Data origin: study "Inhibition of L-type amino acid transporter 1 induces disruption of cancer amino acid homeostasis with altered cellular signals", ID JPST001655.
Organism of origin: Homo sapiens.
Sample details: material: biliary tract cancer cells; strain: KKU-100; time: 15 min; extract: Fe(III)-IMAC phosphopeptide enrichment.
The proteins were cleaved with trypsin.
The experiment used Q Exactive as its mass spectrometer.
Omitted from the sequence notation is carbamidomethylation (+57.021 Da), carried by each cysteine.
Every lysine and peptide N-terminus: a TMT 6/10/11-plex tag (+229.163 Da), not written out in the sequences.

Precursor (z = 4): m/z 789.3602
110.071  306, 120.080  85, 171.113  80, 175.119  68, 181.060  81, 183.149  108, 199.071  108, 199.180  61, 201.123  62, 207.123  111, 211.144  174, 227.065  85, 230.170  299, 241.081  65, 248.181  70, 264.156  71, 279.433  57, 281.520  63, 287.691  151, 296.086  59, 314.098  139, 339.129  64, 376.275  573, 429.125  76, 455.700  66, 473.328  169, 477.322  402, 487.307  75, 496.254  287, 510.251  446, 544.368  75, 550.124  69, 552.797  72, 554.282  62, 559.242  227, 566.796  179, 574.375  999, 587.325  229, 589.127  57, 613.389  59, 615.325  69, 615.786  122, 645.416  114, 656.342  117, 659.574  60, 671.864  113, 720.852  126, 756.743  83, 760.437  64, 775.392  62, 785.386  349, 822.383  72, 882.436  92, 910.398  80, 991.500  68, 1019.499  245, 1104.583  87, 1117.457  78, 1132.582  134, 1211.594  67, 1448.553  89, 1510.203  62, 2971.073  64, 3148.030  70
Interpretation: IEDS[+79.9663]EPHIPLIDDT[+79.9663]DAEDDAPTK
Probability: 99%
Modified residues: phosphorylation on S4 and phosphorylation on T14
Calculated mass: 3153.4086 Da
Intensity explained: 63%
Cleavages seen: 9 of 22
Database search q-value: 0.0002
Protein match: Plasma membrane calcium-transporting ATPase 1 (ATP2B1, P20020)
Species: Homo sapiens
Order taken from the database: I1-D3, S4-H7, P9-L10, I11-D18
Ions assigned: imm. H = 110.071; internal IP-CO = 183.149; internal IP = 211.144; intact tag = 230.170; y3²⁺ = 287.691; y1 = 376.275; y2 = 477.322; b7-H3PO4²⁺ = 510.251; internal PLIDD = 554.282; b7²⁺ = 559.242; b8-H3PO4²⁺ = 566.796; y3 = 574.375; b3 = 587.325; b9-H3PO4²⁺ = 615.325; b8²⁺ = 615.786; y4 = 645.416; b4-H3PO4 = 656.342; b10-H3PO4²⁺ = 671.864; b10²⁺ = 720.852; y5 = 760.437; b5-H3PO4 = 785.386; b6-H3PO4 = 882.436; b7-H3PO4 = 1019.499; b8-H3PO4 = 1132.582